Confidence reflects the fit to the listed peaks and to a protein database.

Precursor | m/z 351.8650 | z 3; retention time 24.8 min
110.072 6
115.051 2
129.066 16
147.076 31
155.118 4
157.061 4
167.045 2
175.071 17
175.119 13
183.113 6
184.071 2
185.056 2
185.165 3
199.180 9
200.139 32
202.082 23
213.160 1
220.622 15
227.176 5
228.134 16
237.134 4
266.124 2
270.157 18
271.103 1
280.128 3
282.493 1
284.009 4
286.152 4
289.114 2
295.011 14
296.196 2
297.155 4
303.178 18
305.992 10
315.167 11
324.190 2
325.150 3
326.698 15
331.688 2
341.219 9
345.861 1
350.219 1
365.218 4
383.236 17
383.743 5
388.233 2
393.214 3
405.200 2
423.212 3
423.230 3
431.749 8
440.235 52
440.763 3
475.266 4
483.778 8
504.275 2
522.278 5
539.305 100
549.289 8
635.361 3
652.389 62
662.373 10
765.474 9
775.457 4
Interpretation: SSNLIVHQR
Conf.: 0.65
Could also be: SSNLLVHQR (0.30)
Precursor neutral mass: 1052.573 Da
Labelled peaks, assuming the first:
110.072 6 <imm(H)>
115.051 2 <none>
129.066 16 <none>
147.076 31 <a2>
155.118 4 <none>
157.061 4 <b2-18>
167.045 2 <none>
175.071 17 <b2>
175.119 13 <y1>
183.113 6 <none>
184.071 2 <int. SN-18>
185.056 2 <none>
185.165 3 <int. IV-28>
199.180 9 <int. LI-28>
200.139 32 <int. NL-28>
202.082 23 <int. SN>
213.160 1 <int. IV>
220.622 15 <y3^2+>
227.176 5 <int. LI>
228.134 16 <int. NL>
237.134 4 <int. VH>
266.124 2 <int. HQ>
270.157 18 <y4^2+>
271.103 1 <b3-18>
280.128 3 <none>
282.493 1 <none>
284.009 4 <none>
286.152 4 <y2-17>
289.114 2 <b3>
295.011 14 <none>
296.196 2 <none>
297.155 4 <int. SNL-18>
303.178 18 <y2>
305.992 10 <none>
315.167 11 <int. SNL>
324.190 2 <none>
325.150 3 <none>
326.698 15 <y5^2+>
331.688 2 <none>
341.219 9 <int. NLI>
345.861 1 <p-18^3+>
350.219 1 <int. IVH>
365.218 4 <none>
383.236 17 <y6^2+>
383.743 5 <none>
388.233 2 <none>
393.214 3 <none>
405.200 2 <none>
423.212 3 <y3-17>
423.230 3 <none>
431.749 8 <y7-17^2+>
440.235 52 <y3>
440.763 3 <none>
475.266 4 <y8-17^2+>
483.778 8 <y8^2+>
504.275 2 <none>
522.278 5 <y4-17>
539.305 100 <y4>
549.289 8 <none>
635.361 3 <y5-17>
652.389 62 <y5>
662.373 10 <none>
765.474 9 <y6>
775.457 4 <none>

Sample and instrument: Species sampled: Homo sapiens. Note that fragmentation was by HCD.